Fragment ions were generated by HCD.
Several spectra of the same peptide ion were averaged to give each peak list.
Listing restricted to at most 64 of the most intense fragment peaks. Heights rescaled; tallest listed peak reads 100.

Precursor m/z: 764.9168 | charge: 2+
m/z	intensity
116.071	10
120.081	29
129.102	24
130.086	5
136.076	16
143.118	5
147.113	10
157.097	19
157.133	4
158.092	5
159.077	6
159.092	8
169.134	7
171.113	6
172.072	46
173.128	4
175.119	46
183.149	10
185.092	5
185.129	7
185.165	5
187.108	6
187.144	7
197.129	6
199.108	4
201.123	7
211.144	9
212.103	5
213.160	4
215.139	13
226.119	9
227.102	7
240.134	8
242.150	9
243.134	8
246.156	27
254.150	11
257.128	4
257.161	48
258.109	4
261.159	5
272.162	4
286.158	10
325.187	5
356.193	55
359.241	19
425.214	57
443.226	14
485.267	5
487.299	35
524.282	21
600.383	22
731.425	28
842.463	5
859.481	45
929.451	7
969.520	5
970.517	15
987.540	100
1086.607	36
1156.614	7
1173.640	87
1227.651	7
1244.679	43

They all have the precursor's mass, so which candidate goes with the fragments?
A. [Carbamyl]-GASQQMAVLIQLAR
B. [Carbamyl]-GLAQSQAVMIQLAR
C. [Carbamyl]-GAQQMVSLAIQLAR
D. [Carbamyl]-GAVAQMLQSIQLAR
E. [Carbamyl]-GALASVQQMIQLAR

E ([Carbamyl]-GALASVQQMIQLAR). For the b and y ions, the match counts are 7 for A, 8 for B, 7 for C, 7 for D and 15 for E.

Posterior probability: 0.99
Peak identities:
- y8, 987.540
- y10, 1173.640
- b5-H2O, 425.214
- b4, 356.193
- a3, 257.161
- b2, 172.072
- y1, 175.119
- y7, 859.481
- y11, 1244.679
- y9, 1086.607
- y4, 487.299
- y6, 731.425
- y2, 246.156
- y5, 600.383
- b6-H2O, 524.282
- y3, 359.241
- y8-NH3, 970.517
- b5, 443.226
- internal-LAS-H2O, 254.150
- internal-IQ, 242.150
- y11-NH3, 1227.651
- y10-NH3, 1156.614
- b9, 929.451
- internal-AL, 185.129
- internal-SV, 187.108
- internal-AS, 159.077
- y7-NH3, 842.463
- y1-NH3, 158.092
- internal-AL-CO, 157.133
- internal-LAS, 272.162
- internal-QQ, 257.128